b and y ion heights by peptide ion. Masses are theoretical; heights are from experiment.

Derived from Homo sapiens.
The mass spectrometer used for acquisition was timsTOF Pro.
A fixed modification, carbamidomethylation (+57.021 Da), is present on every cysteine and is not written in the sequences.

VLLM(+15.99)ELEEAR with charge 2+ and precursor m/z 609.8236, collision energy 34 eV
326.244=0.51 b3,
375.199=0.32 y3,
504.241=0.78 y4,
617.325=0.32 y5,
715.406=0.12 b6,
746.368=1.00 y6,
844.448=0.32 b7,
893.403=0.32 y7,
1006.487=0.29 y8

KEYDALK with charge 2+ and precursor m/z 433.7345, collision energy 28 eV
260.197=0.90 y2,
331.234=0.99 y3,
421.208=0.71 b3,
446.261=0.53 y4,
536.235=1.00 b4,
607.272=0.52 b5,
609.324=0.75 y5,
720.356=0.75 b6,
738.367=0.73 y6

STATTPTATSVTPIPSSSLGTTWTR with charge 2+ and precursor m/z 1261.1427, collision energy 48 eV
361.172=0.62 b4,
462.219=0.57 b5,
462.246=1.00 y3,
731.357=0.60 b8,
832.405=0.42 b9,
834.447=0.15 y7,
1018.505=0.57 b11,
1119.553=0.54 b12,
1192.596=0.48 y11,
1402.733=0.49 y13,
1503.780=0.46 y14

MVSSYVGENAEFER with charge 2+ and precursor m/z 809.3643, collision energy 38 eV
231.116=0.68 b2,
451.230=0.86 y3,
568.244=0.50 b5,
651.310=1.00 y5,
667.312=0.40 b6,
765.353=0.52 y6,
894.395=0.40 y7,
951.417=0.47 y8,
1050.485=0.76 y9,
1213.548=0.44 y10,
1300.580=0.71 y11,
1387.612=0.48 y12

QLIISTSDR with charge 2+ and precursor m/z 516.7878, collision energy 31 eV
355.234=0.42 b3,
478.226=0.54 y4,
565.258=0.83 y5,
678.342=1.00 y6,
791.426=0.55 y7,
904.510=0.43 y8

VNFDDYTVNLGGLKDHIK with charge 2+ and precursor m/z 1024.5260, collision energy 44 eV
512.283=0.48 y4,
591.241=0.55 b5,
640.378=1.00 y5,
855.352=0.22 b7,
867.505=0.76 y8,
980.589=0.60 y9,
1068.463=0.64 b9,
1094.632=0.67 y10,
1294.748=0.62 y12

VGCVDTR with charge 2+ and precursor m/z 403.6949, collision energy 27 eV
276.167=0.28 y2,
317.128=0.20 b3,
391.194=0.17 y3,
490.262=0.32 y4,
650.293=0.48 y5,
707.314=1.00 y6

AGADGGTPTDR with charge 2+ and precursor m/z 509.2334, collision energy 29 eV
315.130=0.30 b4,
391.194=0.42 y3,
488.246=0.82 y4,
530.221=0.16 b7,
589.294=0.46 y5,
646.315=0.33 y6,
703.337=1.00 y7,
818.364=0.27 y8,
889.401=0.24 y9

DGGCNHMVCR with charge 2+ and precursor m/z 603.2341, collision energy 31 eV
335.150=0.84 y2,
434.218=0.56 y3,
565.258=1.00 y4,
702.317=0.63 y5,
772.250=0.64 b7,
816.360=0.36 y6,
976.391=0.79 y7

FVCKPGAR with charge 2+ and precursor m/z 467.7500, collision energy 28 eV
303.178=0.44 y3,
400.230=1.00 y4,
407.175=0.60 b3,
528.325=0.04 y5,
688.356=0.29 y6,
689.344=0.31 b6